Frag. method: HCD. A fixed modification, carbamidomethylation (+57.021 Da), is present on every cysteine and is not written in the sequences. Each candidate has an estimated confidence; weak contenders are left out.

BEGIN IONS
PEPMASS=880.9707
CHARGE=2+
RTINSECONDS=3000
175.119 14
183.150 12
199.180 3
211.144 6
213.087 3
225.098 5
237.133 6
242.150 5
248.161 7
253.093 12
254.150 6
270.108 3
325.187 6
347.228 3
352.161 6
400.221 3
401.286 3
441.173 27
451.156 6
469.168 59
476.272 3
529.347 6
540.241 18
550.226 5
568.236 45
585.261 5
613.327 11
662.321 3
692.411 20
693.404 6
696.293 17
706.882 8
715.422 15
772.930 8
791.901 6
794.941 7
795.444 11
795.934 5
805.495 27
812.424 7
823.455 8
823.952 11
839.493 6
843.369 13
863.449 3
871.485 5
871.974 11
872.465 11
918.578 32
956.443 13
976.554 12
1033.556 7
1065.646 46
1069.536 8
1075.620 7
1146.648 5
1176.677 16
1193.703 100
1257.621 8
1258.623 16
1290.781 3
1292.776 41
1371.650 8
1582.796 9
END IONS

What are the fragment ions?
* 175.119 = y1+
* 401.286 = y3+
* 529.347 = y4+
* 692.411 = y5+
* 805.495 = y6+
* 918.578 = y7+
* 1065.646 = y8+
* 1193.703 = y9+
* 1292.776 = y10+
* 715.422 = y11++
* 772.930 = y12++
* 469.168 = b4+
* 568.236 = b5+
* 696.293 = b6+
* 843.369 = b7+
* 956.443 = b8+
* 1069.536 = b9+
* 1176.677 = y9-NH3+
* 451.156 = b4-H2O+
* 550.226 = b5-H2O+
* 441.173 = a4+
* 540.241 = a5+
* 871.974 = precursor-H2O++
* 872.465 = precursor-NH3++
* 225.098 = DH-CO internal
* 237.133 = HV internal
* 242.150 = QI internal
* 253.093 = DH internal
* 352.161 = DHV internal

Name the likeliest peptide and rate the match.
1. TDDHVQFLIYQILR (0.99)

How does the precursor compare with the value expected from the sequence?
Expected m/z 880.9701; deviation +0.6 ppm.

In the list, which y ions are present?
y1, y3, y4, y5, y6, y7, y8, y9, y10, y11 and y12.

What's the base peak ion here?
Ion: y9+. m/z: 1193.703. Corresponds to the last 9 residues (QFLIYQILR), charge 1+.